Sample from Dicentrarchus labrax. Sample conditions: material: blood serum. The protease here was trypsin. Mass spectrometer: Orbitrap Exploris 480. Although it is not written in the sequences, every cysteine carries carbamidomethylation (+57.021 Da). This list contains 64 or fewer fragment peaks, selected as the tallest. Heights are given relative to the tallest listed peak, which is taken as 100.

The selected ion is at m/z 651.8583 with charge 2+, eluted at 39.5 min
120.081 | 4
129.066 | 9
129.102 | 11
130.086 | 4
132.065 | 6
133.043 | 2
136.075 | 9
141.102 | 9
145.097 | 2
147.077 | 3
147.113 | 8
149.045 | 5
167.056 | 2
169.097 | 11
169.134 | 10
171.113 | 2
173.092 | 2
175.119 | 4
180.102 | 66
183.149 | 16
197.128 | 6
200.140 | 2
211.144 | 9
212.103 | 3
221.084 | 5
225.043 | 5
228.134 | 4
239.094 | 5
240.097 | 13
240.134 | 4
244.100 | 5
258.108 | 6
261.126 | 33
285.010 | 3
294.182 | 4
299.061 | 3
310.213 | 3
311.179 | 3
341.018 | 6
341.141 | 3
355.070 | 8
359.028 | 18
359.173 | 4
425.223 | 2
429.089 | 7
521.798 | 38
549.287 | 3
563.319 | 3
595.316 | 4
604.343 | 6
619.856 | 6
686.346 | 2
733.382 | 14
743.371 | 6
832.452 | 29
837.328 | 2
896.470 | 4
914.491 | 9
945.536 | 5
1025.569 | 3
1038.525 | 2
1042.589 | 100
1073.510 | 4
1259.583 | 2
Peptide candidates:
1) LM(+15.99)PIVESVRDK [0.99]
Elemental formula: C56H99N15O18S; Monoisotopic mass: 1301.7013 Da; Explained intensity: 51%; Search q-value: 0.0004; Protein match: Apolipoprotein A-I (LOC127362115, A0A8P4GDQ8); Residues: 183-193; Organism: Dicentrarchus labrax; Termini: one end was not made by the enzyme; Residues whose order the peaks leave open: S7-D10
Labelled peaks:
- 1042.589: y9
- 521.798: y9 2+
- 261.126: b2
- 832.452: y7
- 183.149: int. PI-CO
- 733.382: y6
- 129.102: y1-H2O
- 211.144: int. PI
- 147.113: y1
- 619.856: precursor-CH4SO 2+
- 604.343: y5
- 197.128: b2-CH4SO
- 945.536: y8
- 294.182: b3-CH4SO
- 130.086: y1-NH3
- 595.316: y10 2+
- 563.319: y10-CH4SO 2+
- 1025.569: y9-NH3
- 310.213: int. PIV